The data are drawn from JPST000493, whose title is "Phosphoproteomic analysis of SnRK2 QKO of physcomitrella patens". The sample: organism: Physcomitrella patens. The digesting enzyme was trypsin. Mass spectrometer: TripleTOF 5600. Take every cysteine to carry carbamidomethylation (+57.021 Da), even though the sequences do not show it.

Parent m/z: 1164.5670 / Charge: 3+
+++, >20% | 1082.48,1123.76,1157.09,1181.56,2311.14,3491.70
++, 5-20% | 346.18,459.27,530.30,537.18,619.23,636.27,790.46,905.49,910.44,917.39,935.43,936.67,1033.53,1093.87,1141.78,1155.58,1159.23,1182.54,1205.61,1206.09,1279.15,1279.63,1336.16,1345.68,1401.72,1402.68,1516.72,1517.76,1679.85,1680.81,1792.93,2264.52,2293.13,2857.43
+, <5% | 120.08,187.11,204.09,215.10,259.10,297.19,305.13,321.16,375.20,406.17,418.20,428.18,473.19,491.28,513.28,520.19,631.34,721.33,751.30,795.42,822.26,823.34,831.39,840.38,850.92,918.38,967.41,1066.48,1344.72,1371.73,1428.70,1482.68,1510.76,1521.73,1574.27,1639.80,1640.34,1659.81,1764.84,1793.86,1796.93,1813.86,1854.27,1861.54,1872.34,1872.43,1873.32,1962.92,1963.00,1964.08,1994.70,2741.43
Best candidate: DVSGNYDALFVPGGHGIIYDGPVDQDFIALGNR [fairly confident]
Modifications: none | Precursor mass error: -0.1 ppm | Bonds covered: 15 of 32 | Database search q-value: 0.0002 | Stretches of unproven order: D1-N5, A8-L9, P12-H15, G16-Y19, G21-D24, F27-I28, G31-R33
What each peak is: 3491.70 -> precursor, 2311.14 -> y22, 1181.56 -> b11, 1082.48 -> b10, 1401.72 -> y13, 1279.15 -> y24^2+, 530.30 -> y5, 1205.61 -> y23^2+, 2293.13 -> y22-H2O, 1516.72 -> y14, 636.27 -> b6, 790.46 -> y7, 459.27 -> y4, 1033.53 -> y9, 346.18 -> y3, 1679.85 -> y32-H2O^2+, 905.49 -> y8, 917.39 -> b9-H2O, 619.23 -> b6-NH3, 918.38 -> b9-NH3, 259.10 -> internal SGN, 1963.00 -> y18, 2741.43 -> y26, 1428.70 -> y27^2+, 473.19 -> b5, 831.39 -> y15-H2O^2+, 120.08 -> Imm-F, 513.28 -> y5-NH3